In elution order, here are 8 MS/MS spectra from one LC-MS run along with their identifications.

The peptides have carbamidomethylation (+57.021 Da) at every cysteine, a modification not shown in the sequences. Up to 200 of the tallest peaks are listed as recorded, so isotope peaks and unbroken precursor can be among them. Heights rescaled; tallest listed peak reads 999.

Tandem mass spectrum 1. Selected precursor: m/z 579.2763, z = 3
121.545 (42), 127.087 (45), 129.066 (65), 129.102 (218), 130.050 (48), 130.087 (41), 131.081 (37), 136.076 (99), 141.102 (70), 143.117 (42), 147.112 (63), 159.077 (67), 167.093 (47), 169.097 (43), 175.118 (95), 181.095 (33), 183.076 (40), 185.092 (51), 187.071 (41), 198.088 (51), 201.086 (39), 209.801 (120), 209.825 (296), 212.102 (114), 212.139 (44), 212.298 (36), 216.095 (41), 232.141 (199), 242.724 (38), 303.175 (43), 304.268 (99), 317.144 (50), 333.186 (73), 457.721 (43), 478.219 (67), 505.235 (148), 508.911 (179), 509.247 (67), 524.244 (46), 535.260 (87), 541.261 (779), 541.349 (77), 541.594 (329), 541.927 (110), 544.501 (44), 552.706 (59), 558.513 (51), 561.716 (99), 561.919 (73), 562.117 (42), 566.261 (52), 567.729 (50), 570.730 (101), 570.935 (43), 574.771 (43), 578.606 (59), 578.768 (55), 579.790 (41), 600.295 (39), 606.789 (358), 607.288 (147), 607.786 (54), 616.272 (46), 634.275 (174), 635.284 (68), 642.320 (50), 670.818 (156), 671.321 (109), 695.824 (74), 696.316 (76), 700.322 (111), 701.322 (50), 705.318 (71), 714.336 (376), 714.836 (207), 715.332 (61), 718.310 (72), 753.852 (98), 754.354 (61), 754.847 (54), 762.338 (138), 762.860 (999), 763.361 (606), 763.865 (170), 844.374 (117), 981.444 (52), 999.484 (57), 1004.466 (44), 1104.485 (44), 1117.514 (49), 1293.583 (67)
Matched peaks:
y1 +R 175.12
y2 +G 232.14
y12++ 606.79
y14++ +GA 670.82
y15++ +S 714.34
y16++ +P 762.86
y16+++ 508.91
y17+++ +P 541.26
b3 +GGP 212.10
b7 524.24
y15-H2O++ 705.32
y16-H2O++ 753.85
y16+++ M+1 509.25
y17+++ M+1 541.59
y17+++ M+2 541.93
y12++ M+1 607.29
y12++ M+2 607.79
y14++ M+1 671.32
y15++ M+1 714.84
y15++ M+2 715.33
y16-H2O++ M+1 754.35
y16++ M+1 763.36
y16++ M+2 763.87
Ranked matches:
1. GGPPSGAPGSQGPGERDGR	0.90
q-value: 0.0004
Stretches of unproven order: G6-A7, P8-D17

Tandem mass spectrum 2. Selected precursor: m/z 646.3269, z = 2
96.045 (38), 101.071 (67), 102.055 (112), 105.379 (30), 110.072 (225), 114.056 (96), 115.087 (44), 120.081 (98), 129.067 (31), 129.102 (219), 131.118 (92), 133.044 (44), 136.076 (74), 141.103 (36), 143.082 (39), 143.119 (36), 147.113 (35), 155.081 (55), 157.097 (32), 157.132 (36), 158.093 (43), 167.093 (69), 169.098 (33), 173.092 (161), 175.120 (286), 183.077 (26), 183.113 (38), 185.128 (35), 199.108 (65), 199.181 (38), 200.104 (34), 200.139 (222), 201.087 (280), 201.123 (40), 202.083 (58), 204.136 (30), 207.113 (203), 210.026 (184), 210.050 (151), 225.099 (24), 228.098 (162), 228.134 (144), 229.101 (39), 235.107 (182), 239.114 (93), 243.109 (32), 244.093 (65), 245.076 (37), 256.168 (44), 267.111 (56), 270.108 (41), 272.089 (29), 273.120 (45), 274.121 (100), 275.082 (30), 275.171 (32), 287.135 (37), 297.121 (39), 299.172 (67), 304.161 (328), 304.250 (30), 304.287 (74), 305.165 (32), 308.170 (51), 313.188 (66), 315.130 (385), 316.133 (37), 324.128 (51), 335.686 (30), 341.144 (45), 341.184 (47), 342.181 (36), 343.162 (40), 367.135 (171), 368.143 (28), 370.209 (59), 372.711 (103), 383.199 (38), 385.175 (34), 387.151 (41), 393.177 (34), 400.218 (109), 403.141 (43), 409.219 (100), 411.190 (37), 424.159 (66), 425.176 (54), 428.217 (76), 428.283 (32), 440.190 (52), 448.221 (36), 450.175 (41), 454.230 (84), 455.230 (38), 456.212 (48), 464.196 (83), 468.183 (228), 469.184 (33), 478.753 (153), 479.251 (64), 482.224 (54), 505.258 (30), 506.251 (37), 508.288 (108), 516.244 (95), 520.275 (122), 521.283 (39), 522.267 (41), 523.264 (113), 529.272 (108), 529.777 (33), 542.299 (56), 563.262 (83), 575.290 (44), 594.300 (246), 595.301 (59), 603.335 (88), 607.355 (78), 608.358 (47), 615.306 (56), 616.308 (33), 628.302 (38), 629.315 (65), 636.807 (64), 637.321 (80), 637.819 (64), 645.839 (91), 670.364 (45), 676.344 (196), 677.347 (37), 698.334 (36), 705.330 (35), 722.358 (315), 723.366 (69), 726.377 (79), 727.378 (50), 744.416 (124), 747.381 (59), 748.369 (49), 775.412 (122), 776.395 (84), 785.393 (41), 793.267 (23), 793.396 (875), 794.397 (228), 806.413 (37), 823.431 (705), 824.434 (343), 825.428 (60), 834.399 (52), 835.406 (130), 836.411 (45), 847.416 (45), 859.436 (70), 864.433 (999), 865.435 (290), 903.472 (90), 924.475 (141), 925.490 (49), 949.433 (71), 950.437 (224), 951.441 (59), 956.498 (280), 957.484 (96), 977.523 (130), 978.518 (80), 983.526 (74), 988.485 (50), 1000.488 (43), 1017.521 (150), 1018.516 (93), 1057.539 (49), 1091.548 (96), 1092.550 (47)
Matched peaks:
y1 +R 175.12
y3 +AY 409.22
y4 +N 523.26
y5 +A 594.30
y6 +Q 722.36
y7 +A 793.40
y8 +A 864.43
y9 +L 977.52
b2 +AE 201.09
b3 +N 315.13
b4 +L 428.22
y1-NH3 158.09
y6-NH3 705.33
b2-H2O 183.08
b3-H2O 297.12
b4-NH3 411.19
b5-NH3 482.22
a2 173.09
a3 287.14
a4 400.22
parent-H2O++ 637.32
internal LAA 256.17
internal NLA 299.17
internal NLAA 370.21
imm. Q 101.07
imm. E 102.06
imm. Y 136.08
b3 M+1 316.13
y5 M+1 595.30
parent-H2O++ M+1 637.82
y6 M+1 723.37
y7 M+1 794.40
y8 M+1 865.44
y9 M+1 978.52
Ranked matches:
1. AENLAAQANAYR	0.99
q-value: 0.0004
Stretches of unproven order: A1-E2, A10-Y11

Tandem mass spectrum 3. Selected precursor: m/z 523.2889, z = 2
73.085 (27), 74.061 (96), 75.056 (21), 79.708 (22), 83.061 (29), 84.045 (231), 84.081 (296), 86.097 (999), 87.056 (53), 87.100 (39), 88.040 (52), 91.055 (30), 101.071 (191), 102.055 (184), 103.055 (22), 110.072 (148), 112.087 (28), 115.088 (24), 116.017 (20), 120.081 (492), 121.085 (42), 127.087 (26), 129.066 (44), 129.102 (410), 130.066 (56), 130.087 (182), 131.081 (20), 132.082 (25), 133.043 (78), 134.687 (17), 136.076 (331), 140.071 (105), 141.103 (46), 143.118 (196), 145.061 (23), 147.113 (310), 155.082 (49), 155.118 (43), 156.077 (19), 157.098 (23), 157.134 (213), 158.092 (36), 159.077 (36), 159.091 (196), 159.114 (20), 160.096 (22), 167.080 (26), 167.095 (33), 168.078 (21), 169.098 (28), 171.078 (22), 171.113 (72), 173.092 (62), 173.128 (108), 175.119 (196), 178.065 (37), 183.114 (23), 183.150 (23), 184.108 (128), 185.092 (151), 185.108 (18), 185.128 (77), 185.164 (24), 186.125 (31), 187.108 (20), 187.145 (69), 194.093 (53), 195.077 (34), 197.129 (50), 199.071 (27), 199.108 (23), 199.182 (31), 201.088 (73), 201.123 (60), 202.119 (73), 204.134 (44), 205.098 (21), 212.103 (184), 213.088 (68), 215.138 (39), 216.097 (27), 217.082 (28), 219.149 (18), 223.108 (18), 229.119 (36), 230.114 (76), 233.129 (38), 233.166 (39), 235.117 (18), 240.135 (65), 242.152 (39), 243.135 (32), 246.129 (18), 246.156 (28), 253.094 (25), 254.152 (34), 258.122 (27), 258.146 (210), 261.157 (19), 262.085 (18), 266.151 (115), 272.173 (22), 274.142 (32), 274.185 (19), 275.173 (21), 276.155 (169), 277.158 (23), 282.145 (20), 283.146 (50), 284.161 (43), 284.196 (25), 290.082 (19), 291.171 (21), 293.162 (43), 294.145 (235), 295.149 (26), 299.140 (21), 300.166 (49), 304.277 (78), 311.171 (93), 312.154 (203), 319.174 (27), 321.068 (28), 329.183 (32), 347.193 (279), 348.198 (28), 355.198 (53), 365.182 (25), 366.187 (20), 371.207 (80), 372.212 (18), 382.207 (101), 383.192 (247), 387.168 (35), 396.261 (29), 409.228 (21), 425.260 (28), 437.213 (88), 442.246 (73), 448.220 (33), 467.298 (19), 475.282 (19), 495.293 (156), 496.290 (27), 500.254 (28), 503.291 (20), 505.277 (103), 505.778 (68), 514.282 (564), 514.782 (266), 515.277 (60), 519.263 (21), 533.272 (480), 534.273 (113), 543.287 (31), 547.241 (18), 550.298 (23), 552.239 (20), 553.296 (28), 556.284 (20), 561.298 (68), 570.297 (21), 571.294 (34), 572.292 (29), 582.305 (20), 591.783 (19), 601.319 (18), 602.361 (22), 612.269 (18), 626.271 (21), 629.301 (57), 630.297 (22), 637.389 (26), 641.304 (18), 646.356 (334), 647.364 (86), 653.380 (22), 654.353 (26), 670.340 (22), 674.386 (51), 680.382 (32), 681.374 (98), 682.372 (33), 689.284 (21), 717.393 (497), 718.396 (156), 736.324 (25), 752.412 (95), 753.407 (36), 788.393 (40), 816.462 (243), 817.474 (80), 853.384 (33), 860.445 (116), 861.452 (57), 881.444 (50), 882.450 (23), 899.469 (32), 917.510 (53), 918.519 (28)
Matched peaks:
y1 +K 147.11
y2 +E 276.16
y3 +A 347.19
y4 +W 533.27
y5 +L 646.36
y6 +A 717.39
y7 +V 816.46
y8 +T 917.51
b2 +QT 230.11
b3 +V 329.18
b8 899.47
y1-H2O 129.10
y1-NH3 130.09
y2-H2O 258.15
b2-H2O 212.10
b2-NH3 213.09
b3-H2O 311.17
b3-NH3 312.15
b4-H2O 382.21
b4-NH3 383.19
b5-H2O 495.29
b6-H2O 681.37
b7-H2O 752.41
b8-H2O 881.44
a1 101.07
a2 202.12
parent-H2O++ 514.28
internal VA-CO 143.12
internal AL-CO 157.13
internal VA 171.11
internal AE-CO 173.09
internal TV-CO 173.13
internal TV-H2O 183.11
internal AL 185.13
internal AE 201.09
internal TV 201.12
internal WA 258.12
internal VAL 284.20
internal ALW 371.21
internal WAE 387.17
internal ALWA 442.25
internal LWAE 500.25
imm. T 74.06
imm. E-H2O 84.05
imm. K-NH3 84.08
imm. L/I 86.10
imm. E 102.06
imm. W 159.09
imm. L/I M+1 87.10
imm. W M+1 160.10
y2 M+1 277.16
y3 M+1 348.20
internal ALW M+1 372.21
parent-H2O++ M+1 514.78
y4 M+1 534.27
y5 M+1 647.36
b6-H2O M+1 682.37
y6 M+1 718.40
b8-H2O M+1 882.45
y8 M+1 918.52
Ranked matches:
1. QTVALWAEK	0.99
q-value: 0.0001
Stretches of unproven order: none

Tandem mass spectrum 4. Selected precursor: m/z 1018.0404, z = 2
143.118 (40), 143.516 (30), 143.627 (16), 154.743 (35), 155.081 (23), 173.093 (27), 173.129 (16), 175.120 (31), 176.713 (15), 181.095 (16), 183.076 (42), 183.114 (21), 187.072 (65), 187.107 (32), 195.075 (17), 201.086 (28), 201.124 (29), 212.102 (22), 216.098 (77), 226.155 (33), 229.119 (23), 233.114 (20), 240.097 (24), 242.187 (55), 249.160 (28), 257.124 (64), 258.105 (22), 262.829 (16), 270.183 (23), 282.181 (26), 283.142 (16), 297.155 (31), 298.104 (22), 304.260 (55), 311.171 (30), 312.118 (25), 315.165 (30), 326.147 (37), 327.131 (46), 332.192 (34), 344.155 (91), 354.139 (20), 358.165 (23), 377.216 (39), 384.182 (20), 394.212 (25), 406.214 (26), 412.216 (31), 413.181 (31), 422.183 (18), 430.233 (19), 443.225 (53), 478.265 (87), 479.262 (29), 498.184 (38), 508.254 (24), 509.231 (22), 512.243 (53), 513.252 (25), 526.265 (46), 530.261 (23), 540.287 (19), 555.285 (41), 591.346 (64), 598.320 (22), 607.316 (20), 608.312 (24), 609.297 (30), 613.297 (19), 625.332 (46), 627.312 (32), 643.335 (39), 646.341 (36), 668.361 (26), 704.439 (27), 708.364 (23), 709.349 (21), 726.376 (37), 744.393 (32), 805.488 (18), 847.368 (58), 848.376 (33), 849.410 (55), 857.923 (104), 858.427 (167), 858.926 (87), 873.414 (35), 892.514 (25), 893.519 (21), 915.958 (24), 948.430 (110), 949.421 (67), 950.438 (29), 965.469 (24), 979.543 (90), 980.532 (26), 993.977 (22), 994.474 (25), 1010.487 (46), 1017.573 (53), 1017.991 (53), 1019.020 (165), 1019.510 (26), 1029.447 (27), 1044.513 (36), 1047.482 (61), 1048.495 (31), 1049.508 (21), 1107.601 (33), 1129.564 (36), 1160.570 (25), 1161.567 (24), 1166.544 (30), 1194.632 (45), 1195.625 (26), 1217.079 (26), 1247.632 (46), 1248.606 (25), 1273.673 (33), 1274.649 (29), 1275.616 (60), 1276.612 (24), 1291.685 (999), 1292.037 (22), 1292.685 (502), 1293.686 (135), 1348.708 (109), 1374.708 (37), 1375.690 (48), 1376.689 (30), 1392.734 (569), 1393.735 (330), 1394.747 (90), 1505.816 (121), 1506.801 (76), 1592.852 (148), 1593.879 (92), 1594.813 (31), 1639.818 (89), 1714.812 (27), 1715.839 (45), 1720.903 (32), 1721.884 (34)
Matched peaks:
y1 +R 175.12
y3 +TT 377.22
y4 +T 478.27
y5 +L 591.35
y6 +L 704.44
y7 +T 805.49
y8 +S 892.51
y9 +S 979.54
y10 +Q 1107.60
y11 +S 1194.63
y12 +P 1291.69
y12++ 646.34
y13 +T 1392.73
y14 +I 1505.82
y15 +S 1592.85
y16 +Q 1720.90
b2 +VS 187.11
b3 +Q 315.17
b4 +Q 443.23
b5 +S 530.26
b6 +I 643.34
b7 +T 744.39
y12-H2O 1273.67
y12-NH3 1274.65
y13-H2O 1374.71
y13-NH3 1375.69
b3-H2O 297.16
b5-H2O 512.24
b6-H2O 625.33
b7-H2O 726.38
internal SI-CO 173.13
internal SI-H2O 183.11
internal SI 201.12
internal SQ 216.10
internal QQ 257.12
internal SQQ-H2O 326.15
internal SQQ 344.16
internal QSIT 430.23
y8 M+1 893.52
y12 M+1 1292.69
y12 M+2 1293.69
y13-NH3 M+1 1376.69
y13 M+1 1393.74
y13 M+2 1394.75
Ranked matches:
1. VSQQSITPSQSSTLLTTTR	0.99
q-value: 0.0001
Stretches of unproven order: V1-S2

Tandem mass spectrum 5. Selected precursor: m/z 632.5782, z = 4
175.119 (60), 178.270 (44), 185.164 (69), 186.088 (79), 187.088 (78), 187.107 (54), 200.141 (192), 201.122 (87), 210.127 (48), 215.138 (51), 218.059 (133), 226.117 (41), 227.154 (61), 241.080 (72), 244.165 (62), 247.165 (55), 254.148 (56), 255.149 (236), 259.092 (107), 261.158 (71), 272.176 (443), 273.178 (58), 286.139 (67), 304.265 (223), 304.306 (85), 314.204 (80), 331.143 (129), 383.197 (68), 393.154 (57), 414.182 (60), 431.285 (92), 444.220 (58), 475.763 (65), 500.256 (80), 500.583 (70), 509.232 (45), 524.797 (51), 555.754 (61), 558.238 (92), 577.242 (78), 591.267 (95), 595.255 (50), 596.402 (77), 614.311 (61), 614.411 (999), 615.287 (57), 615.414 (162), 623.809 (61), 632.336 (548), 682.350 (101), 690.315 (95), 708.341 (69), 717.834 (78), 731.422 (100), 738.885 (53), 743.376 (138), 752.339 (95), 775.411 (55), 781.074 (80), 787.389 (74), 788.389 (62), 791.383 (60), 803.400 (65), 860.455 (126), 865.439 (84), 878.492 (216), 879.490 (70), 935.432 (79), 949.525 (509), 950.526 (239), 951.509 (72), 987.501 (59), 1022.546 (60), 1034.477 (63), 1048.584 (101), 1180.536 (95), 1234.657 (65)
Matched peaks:
y6 731.42
y7 +F 878.49
y8 +A 949.53
y9 +V 1048.58
y9++ 524.80
y11 +DA 1234.66
y12++ +E 682.35
y13++ +L 738.89
y16++ +SGV 860.46
y20+++ 743.38
y21+++ +I 781.07
b9-NH3 1034.48
a2 272.18
internal DAV 286.14
a2 M+1 273.18
y7 M+1 879.49
y8 M+1 950.53
Ranked matches:
1. WIGQWHSGVLEDAVAFMRPTVK	0.90
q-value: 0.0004
Stretches of unproven order: G3-H6, S7-V9, D12-A13, M17-K22

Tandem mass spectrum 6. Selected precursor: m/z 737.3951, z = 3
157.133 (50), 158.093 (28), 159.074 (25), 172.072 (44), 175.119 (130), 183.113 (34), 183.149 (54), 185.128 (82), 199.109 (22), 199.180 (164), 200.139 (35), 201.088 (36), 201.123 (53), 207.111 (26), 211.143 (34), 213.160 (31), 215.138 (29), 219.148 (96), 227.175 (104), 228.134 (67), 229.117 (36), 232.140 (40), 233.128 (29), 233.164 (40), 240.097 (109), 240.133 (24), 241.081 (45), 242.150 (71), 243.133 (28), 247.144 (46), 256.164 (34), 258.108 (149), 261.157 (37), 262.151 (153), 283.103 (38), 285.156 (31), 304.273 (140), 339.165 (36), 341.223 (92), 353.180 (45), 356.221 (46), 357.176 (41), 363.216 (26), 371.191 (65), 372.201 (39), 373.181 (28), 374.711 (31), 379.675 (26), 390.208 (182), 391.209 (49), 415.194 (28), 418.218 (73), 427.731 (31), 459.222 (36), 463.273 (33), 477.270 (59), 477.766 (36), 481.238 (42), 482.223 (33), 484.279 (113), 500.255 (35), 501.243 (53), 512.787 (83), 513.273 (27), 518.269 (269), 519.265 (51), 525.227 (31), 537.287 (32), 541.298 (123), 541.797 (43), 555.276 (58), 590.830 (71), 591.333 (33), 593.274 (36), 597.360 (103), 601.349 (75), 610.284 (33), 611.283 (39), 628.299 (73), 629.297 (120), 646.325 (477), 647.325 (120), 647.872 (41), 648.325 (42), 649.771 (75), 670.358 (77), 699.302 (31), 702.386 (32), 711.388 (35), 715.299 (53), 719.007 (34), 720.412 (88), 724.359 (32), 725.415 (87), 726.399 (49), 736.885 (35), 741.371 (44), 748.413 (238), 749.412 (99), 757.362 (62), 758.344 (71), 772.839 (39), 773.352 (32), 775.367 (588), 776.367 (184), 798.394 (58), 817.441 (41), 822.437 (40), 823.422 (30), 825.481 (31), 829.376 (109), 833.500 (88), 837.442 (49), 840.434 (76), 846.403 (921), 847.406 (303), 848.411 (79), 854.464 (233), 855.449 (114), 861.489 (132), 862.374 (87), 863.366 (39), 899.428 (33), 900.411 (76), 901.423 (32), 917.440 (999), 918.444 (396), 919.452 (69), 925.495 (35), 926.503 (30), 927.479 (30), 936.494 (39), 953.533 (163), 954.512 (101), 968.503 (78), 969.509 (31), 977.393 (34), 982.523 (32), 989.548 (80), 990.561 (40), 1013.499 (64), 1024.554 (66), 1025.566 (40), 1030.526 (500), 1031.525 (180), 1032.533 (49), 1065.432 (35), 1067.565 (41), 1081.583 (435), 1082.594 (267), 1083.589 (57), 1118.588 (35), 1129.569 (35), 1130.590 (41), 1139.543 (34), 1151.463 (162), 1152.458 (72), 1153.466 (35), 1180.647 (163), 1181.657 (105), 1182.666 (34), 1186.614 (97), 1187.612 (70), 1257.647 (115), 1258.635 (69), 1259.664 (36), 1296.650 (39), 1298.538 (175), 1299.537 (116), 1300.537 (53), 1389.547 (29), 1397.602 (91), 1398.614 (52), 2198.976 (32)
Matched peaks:
y1 +R 175.12
y2 +S 262.15
y3 +Q 390.21
y4 +Q 518.27
y5 +Q 646.33
y6 +E 775.37
y7 +A 846.40
y8 +A 917.44
y8++ 459.22
y9 +L 1030.53
y11 +GV 1186.61
y12 +A 1257.65
b2 +LI 227.18
b3 +E 356.22
b4 +Q 484.28
b5 +L 597.36
b6 +Q 725.42
b7 +E 854.46
b8 +V 953.53
b9 +A 1024.55
b10 +G 1081.58
b11 +V 1180.65
y1-NH3 158.09
y3-H2O 372.20
y3-NH3 373.18
y4-H2O 500.26
y4-NH3 501.24
y5-NH3 629.30
y6-H2O 757.36
y6-NH3 758.34
y6-NH3++ 379.68
y7-NH3 829.38
y7-NH3++ 415.19
y8-H2O 899.43
y8-NH3 900.41
y9-NH3 1013.50
y13-NH3++ 670.36
y15-H2O++ 798.39
y16-NH3++ 855.45
b7-NH3 837.44
b8-NH3 936.49
a2 199.18
internal LA-CO 157.13
internal LA 185.13
internal AE 201.09
internal EV-CO 201.12
internal VL 213.16
internal IE-CO 215.14
internal VAG 228.13
internal EV 229.12
internal EQ-H2O 240.10
internal QL 242.15
internal IE 243.13
internal LAA 256.16
internal EQ 258.11
internal QEV-H2O 339.17
internal IEQ-H2O 353.18
internal QEV 357.18
internal IEQ 371.19
y3 M+1 391.21
y5 M+1 647.33
y5 M+2 648.33
y6 M+1 776.37
y7 M+1 847.41
y7 M+2 848.41
y8 M+1 918.44
y8 M+2 919.45
b9 M+1 1025.57
y9 M+1 1031.53
y9 M+2 1032.53
b10 M+1 1082.59
b10 M+2 1083.59
b11 M+1 1181.66
b11 M+2 1182.67
y11 M+1 1187.61
Ranked matches:
1. LIEQLQEVAGVLAAEQQQSR	0.99
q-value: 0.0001
Stretches of unproven order: none

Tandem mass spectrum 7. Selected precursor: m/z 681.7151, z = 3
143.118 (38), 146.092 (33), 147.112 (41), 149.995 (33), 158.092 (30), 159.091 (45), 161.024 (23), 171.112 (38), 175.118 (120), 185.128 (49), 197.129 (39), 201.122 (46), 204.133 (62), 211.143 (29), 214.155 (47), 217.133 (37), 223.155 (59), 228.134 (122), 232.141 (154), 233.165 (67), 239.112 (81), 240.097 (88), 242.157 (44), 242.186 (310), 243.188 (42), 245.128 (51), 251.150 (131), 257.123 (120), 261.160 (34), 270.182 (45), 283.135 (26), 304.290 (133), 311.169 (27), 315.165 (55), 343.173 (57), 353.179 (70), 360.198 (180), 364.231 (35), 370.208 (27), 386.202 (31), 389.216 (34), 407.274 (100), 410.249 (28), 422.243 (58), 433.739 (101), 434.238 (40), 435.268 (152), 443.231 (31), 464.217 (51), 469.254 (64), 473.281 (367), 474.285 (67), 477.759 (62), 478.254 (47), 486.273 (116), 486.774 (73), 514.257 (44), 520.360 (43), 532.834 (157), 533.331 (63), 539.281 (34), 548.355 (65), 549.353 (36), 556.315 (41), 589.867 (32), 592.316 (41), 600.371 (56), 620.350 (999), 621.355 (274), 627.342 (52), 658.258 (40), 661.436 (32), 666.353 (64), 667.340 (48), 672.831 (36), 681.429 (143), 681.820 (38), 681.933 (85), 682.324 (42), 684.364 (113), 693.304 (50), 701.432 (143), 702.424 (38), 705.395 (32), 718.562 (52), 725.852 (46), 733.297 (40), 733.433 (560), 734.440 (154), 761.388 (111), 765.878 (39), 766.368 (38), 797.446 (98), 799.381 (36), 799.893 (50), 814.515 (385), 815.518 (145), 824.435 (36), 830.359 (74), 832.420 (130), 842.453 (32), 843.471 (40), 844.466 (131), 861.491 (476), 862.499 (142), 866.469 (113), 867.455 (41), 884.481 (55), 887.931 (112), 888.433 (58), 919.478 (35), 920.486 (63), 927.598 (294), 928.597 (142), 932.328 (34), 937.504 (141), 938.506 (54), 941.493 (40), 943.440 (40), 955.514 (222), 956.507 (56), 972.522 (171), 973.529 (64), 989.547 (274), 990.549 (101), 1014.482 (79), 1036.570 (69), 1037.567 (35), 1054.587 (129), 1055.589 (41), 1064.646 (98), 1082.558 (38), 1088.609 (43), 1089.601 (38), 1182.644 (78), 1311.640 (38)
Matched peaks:
y1 +R 175.12
y2 +G 232.14
y3 +Q 360.20
y4 +L 473.28
y5 +F 620.35
y6 +L 733.43
y7 +Q 861.49
y8 +Q 989.55
y9 +V 1088.61
b2 +LG 171.11
b7 684.36
b8 +L 797.45
b9 +S 884.48
b10 +A 955.51
b11 +V 1054.59
b12 +Q 1182.64
y1-NH3 158.09
y3-NH3 343.17
y7-NH3 844.47
y8-NH3 972.52
b6-NH3 539.28
b7-H2O 666.35
b7-NH3 667.34
b9-H2O 866.47
b9-NH3 867.46
b10-H2O 937.50
b11-H2O 1036.57
a2 143.12
internal LS 201.12
internal VQ 228.13
internal LF-CO 233.17
internal QQ 257.12
internal LF 261.16
internal GLGS 315.17
internal QQL 370.21
internal LGSQ 386.20
internal QLF 389.22
y4 M+1 474.29
y5 M+1 621.36
y6 M+1 734.44
y7 M+1 862.50
b10-H2O M+1 938.51
y8-NH3 M+1 973.53
y8 M+1 990.55
b11-H2O M+1 1037.57
b11 M+1 1055.59
Ranked matches:
1. LGLGSQQLSAVQQLFLQGR	0.99
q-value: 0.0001
Stretches of unproven order: L1-G2, L3-Q7

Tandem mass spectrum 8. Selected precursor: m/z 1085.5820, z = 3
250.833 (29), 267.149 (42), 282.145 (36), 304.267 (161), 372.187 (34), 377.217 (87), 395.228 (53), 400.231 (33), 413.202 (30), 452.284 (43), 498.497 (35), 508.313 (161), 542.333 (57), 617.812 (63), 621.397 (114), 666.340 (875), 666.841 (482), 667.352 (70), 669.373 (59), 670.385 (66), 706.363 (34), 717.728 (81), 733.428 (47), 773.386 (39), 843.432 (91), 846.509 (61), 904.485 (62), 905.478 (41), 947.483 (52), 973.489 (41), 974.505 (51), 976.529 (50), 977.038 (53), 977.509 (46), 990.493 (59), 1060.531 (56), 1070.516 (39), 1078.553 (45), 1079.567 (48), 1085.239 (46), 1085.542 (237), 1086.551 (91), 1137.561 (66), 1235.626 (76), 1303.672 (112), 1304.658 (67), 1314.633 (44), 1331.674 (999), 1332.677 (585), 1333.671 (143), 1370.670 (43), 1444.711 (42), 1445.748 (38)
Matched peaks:
y3 +PQR 400.23
y6 +PAT 669.37
y8 +SS 843.43
y9 +F 990.49
y10 +F 1137.56
y11++ +P 617.81
y12 +P 1331.67
y12++ 666.34
y18++ 976.53
b5 542.33
b6 +Q 670.39
b8 +YA 904.49
b10 +SS 1078.55
b12 +PQ 1303.67
y9-NH3 973.49
y12-NH3 1314.63
b9-NH3 974.51
b10-H2O 1060.53
parent-H2O+++ 1079.57
internal PPS 282.15
internal PPSL 395.23
internal PLLQ 452.28
internal PPSLL 508.31
internal PPSLLI 621.40
y12++ M+1 666.84
y18++ M+1 977.04
y12 M+1 1332.68
y12 M+2 1333.67
Ranked matches:
1. FAPLLQYASSPQPPSLLIPPFFSSPATPQR	0.90
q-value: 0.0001
Stretches of unproven order: F1-L5, Y7-A8, P11-Q12, P13-I18, P25-T27, P28-R30

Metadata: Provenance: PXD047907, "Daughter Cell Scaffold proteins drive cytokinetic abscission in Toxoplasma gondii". This one is from Toxoplasma gondii GT1. Sample details: material: tachyzoites. Enzyme used for proteolysis: trypsin. Recorded on Q Exactive.